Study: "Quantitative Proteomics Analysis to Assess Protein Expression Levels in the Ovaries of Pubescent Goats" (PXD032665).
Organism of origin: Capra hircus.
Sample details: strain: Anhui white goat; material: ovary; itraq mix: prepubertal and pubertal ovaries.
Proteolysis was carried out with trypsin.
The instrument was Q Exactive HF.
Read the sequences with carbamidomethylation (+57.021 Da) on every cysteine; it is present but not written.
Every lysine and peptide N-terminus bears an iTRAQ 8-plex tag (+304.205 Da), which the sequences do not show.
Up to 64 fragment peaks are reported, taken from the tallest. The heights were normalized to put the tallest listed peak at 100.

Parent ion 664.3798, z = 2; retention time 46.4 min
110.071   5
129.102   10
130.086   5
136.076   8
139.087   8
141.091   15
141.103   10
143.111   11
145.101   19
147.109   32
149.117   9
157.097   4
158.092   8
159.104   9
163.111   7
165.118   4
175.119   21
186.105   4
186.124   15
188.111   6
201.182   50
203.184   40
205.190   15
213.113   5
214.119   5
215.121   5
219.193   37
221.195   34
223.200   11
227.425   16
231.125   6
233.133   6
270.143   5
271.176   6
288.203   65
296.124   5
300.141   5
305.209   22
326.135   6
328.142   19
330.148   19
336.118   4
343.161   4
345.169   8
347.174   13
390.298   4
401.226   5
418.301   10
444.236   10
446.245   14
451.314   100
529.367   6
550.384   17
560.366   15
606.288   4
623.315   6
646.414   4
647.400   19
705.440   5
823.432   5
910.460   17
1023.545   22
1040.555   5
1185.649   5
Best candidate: ISSLYGDLR
Match confidence: 99%
Modifications: only the fixed ones
Calculated monoisotopic mass: 1326.7450 Da
Mass error: +0.0 ppm
Intensity explained: 18%
Cleavages seen: 5 of 8
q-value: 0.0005
Observed mass: 1326.745 Da
Annotated peaks:
288.20 → y(2)
175.12 → y(1)
910.46 → y(8)
418.30 → b(1)
136.08 → imm(Y)
158.09 → y(1)-NH3
271.18 → y(2)-NH3
623.32 → y(5)
1040.56 → b(7)
705.44 → b(4)
823.43 → y(7)
390.30 → a(1)
606.29 → y(5)-NH3